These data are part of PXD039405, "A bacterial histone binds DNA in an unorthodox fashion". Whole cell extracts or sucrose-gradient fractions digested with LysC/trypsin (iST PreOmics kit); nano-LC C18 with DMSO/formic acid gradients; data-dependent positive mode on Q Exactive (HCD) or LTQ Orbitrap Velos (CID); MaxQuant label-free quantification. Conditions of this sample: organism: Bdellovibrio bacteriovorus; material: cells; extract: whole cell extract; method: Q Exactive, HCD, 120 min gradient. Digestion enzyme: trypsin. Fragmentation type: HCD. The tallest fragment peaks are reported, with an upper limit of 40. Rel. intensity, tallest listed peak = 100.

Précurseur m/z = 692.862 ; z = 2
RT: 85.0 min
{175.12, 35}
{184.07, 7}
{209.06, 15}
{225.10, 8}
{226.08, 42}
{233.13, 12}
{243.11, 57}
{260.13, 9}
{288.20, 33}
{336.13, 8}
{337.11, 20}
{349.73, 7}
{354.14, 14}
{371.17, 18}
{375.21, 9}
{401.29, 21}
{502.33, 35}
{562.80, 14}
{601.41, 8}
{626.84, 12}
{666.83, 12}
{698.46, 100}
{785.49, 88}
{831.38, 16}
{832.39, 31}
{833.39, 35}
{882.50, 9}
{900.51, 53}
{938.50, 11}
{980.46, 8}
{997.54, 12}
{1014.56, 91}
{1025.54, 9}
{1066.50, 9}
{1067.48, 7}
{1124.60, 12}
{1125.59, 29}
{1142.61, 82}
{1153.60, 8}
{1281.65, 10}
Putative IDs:
  NQQNDSPVTLLR (near certain, 99%)
Modifications: none; Intensity explained: 77%; Backbone bonds with an ion: 10 of 11; From protein: Type 2 DNA topoisomerase 6 subunit B (top6B, Q6MJB6); Organism: Bdellovibrio bacteriovorus; Residues the ladder does not order: N1-Q2
Annotation:
y1: 175.12
b2-H2O: 225.10
b2-NH3: 226.08
b2: 243.11
y2: 288.20
y6++: 349.73
b3-NH3: 354.14
b3: 371.17
y3: 401.29
y4: 502.33
y10-H2O++: 562.80
y5: 601.41
y11-H2O++: 626.84
y6: 698.46
y7: 785.49
y8-H2O: 882.50
y8: 900.51
y9-NH3: 997.54
y9: 1014.56
y10-H2O: 1124.60
y10-NH3: 1125.59
y10: 1142.61